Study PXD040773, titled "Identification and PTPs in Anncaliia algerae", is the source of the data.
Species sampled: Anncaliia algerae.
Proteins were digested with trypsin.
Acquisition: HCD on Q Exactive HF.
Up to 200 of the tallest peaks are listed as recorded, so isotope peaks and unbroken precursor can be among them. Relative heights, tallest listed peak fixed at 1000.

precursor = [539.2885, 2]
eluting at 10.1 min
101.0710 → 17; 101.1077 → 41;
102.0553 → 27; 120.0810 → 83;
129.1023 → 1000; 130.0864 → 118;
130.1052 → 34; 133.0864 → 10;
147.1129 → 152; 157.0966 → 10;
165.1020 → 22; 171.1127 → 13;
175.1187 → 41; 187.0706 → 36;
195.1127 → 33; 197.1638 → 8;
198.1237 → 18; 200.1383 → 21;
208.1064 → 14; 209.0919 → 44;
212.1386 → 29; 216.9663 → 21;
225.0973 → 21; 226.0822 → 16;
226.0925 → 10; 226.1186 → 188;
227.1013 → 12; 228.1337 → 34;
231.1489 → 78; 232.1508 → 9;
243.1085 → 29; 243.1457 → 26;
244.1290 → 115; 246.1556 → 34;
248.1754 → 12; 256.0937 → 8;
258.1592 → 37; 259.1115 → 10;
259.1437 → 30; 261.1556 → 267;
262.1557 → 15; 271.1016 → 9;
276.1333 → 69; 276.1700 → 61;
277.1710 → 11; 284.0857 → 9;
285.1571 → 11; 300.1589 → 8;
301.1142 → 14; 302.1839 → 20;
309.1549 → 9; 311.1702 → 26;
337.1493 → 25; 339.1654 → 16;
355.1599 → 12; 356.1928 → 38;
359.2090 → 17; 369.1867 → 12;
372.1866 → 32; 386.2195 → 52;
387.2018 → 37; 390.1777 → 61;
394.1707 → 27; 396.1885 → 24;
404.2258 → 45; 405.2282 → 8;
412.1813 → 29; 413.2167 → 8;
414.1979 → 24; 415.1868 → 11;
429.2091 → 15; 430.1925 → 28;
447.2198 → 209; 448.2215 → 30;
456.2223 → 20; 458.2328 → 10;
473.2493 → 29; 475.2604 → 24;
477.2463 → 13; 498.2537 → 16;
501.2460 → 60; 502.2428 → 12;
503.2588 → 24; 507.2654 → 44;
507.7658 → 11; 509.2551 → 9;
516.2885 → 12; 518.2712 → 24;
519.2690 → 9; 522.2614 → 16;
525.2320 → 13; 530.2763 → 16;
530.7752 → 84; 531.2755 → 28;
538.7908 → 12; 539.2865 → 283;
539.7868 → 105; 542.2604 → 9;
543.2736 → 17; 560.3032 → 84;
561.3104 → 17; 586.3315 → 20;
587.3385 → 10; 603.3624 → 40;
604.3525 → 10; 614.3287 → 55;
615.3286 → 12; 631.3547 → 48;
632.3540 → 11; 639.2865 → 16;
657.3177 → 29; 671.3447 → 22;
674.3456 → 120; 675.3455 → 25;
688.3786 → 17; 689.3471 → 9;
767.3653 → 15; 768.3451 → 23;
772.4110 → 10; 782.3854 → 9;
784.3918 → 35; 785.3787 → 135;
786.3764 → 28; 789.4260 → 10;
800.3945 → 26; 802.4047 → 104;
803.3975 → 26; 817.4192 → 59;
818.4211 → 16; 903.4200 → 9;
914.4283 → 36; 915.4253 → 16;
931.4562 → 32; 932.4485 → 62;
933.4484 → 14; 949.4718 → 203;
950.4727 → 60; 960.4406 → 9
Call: KFQNIGENK
Assignment confidence: 99%
PTMs: none | Elemental formula: C47H76N14O15 | Calculated mass: 1076.5615 Da | Mass error: +0.9 ppm | Share of listed intensity explained: 78% | Neutral mass: 1076.562 Da | Stretches of unproven order: none
Peaks accounted for: 101.0710 -> immonium Q | 101.1077 -> a1 | 102.0553 -> immonium E | 120.0810 -> immonium F | 129.1023 -> y1-H2O | 130.0864 -> y1-NH3 | 130.1052 -> y1-H2O isotope | 147.1129 -> y1 | 171.1127 -> int(IG) | 187.0706 -> int(GE) | 200.1383 -> int(NI-CO) | 228.1337 -> int(NI) | 243.1085 -> int(QN) | 243.1457 -> y2-H2O | 244.1290 -> y2-NH3 | 248.1754 -> a2 | 258.1592 -> b2-H2O | 259.1437 -> b2-NH3 | 261.1556 -> y2 | 276.1333 -> int(FQ) | 276.1700 -> b2 | 277.1710 -> b2 isotope | 285.1571 -> int(NIG) | 301.1142 -> int(GEN) | 356.1928 -> int(QNI) | 372.1866 -> y3-H2O | 386.2195 -> b3-H2O | 387.2018 -> b3-NH3 | 390.1777 -> int(FQN) | 404.2258 -> b3 | 405.2282 -> b3 isotope | 413.2167 -> int(QNIG) | 414.1979 -> int(NIGE) | 429.2091 -> y4-H2O | 430.1925 -> y4-NH3 | 447.2198 -> y4 | 448.2215 -> y4 isotope | 501.2460 -> b4-NH3 | 503.2588 -> int(FQNI) | 518.2712 -> b4 | 530.2763 -> p-H2O++ | 530.7752 -> p-NH3++ | 531.2755 -> p-NH3++ isotope | 539.2865 -> p++ | 539.7868 -> p++ isotope | 543.2736 -> y5-NH3 | 560.3032 -> y5 | 561.3104 -> y5 isotope | 603.3624 -> a5 | 614.3287 -> b5-NH3 | 615.3286 -> b5-NH3 isotope | 631.3547 -> b5 | 632.3540 -> b5 isotope | 657.3177 -> y6-NH3 | 671.3447 -> b6-NH3 | 674.3456 -> y6 | 675.3455 -> y6 isotope | 688.3786 -> b6 | 784.3918 -> y7-H2O | 785.3787 -> y7-NH3 | 786.3764 -> y7-NH3 isotope | 789.4260 -> a7 | 800.3945 -> b7-NH3 | 802.4047 -> y7 | 817.4192 -> b7 | 818.4211 -> b7 isotope | 914.4283 -> b8-NH3 | 915.4253 -> b8-NH3 isotope | 931.4562 -> b8 | 932.4485 -> y8-NH3 | 933.4484 -> y8-NH3 isotope | 949.4718 -> y8 | 950.4727 -> y8 isotope